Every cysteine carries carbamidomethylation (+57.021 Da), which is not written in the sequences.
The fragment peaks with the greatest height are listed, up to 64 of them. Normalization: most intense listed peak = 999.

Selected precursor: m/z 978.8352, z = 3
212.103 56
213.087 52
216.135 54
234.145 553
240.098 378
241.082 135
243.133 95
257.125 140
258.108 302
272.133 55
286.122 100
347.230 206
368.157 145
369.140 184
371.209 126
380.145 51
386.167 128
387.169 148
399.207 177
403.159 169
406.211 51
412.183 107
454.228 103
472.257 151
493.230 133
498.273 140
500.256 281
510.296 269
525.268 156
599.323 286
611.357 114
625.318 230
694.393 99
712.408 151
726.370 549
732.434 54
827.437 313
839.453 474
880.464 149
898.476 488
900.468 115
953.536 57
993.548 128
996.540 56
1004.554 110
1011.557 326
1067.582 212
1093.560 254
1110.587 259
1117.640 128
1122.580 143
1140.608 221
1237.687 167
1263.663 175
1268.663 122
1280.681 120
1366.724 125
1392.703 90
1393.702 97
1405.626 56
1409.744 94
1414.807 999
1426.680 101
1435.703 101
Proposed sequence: TPMGIVLDALEQQEEGINR[Deamidated]LTDYISK [firm]
Bonds covered: 19 of 25
Organism: Homo sapiens
Labelled peaks:
m/z 216.135: y2-18
m/z 234.145: y2
m/z 240.098: internal EQ-18
m/z 243.133: internal LE
m/z 257.125: internal QQ
m/z 258.108: internal EQ
m/z 286.122: internal PMG
m/z 347.230: y3
m/z 368.157: internal EQQ-18
m/z 380.145: internal TDY
m/z 386.167: internal EQQ
m/z 387.169: b4
m/z 399.207: internal PMGI
m/z 472.257: a5
m/z 493.230: internal LTDY
m/z 498.273: internal PMGIV
m/z 500.256: b5
m/z 510.296: y4
m/z 599.323: b6
m/z 611.357: internal PMGIVL
m/z 625.318: y5
m/z 694.393: b7-18
m/z 712.408: b7
m/z 726.370: y6
m/z 827.437: b8
m/z 839.453: y7
m/z 880.464: b9-18
m/z 898.476: b9
m/z 993.548: b10-18
m/z 996.540: y8
m/z 1011.557: b10
m/z 1093.560: y9-17
m/z 1110.587: y9
m/z 1122.580: b11-18
m/z 1140.608: b11
m/z 1263.663: y11-17
m/z 1268.663: b12
m/z 1280.681: y11
m/z 1392.703: y12-17
m/z 1393.702: y12-17 13C
m/z 1409.744: y12

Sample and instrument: organism=Homo sapiens. Recorded for this sample: material: colon mucosa biopsy (sigmoid); clinical group: ulcerative colitis (non-inflamed tissue); method: nanoLC C18, Q Exactive Plus, positive DDA, label-free. The peptides result from digestion with trypsin. How were the ions fragmented? By HCD.